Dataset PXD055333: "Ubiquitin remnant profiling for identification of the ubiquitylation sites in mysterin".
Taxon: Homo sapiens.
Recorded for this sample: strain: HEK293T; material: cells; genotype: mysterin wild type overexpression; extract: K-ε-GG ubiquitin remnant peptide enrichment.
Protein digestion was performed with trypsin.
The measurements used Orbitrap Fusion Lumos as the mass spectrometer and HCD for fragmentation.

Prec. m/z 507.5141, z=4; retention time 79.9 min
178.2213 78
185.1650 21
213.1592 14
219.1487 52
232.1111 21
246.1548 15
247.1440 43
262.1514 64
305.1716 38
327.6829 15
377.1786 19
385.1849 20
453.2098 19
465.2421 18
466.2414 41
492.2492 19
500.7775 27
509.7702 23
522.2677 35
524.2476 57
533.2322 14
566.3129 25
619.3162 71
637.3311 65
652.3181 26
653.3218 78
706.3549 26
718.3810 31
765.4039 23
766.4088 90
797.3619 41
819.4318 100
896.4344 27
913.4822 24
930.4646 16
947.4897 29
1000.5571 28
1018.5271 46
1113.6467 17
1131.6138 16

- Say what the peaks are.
  m/z 262.1514: y_2
m/z 377.1786: y_3
m/z 619.3162: y_4
m/z 718.3810: y_5
m/z 819.4318: y_6
m/z 947.4897: y_7
m/z 1018.5271: y_8
m/z 509.7702: y_8(2+)
m/z 1131.6138: y_9
m/z 566.3129: y_9(2+)
m/z 453.2098: b_4
m/z 524.2476: b_5
m/z 637.3311: b_6
m/z 797.3619: b_7
m/z 896.4344: b_8
m/z 930.4646: y_7-NH3
m/z 465.2421: y_7-H2O(2+)
m/z 185.1650: int VL-CO
m/z 213.1592: int VL

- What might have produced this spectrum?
  1. SLHDALC[+57.0215]VLAQTVK[+114.0429]DSR: secure

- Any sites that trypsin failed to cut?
  Zero missed sites.

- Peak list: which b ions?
  b4, b5, b6, b7 and b8.

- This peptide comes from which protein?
  T-complex protein 1 subunit beta (CCT2, P78371), residues 389 to 405.

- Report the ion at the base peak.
  m/z 819.4318, ion y_6, the last 6 residues (TVKDSR), charge 1+.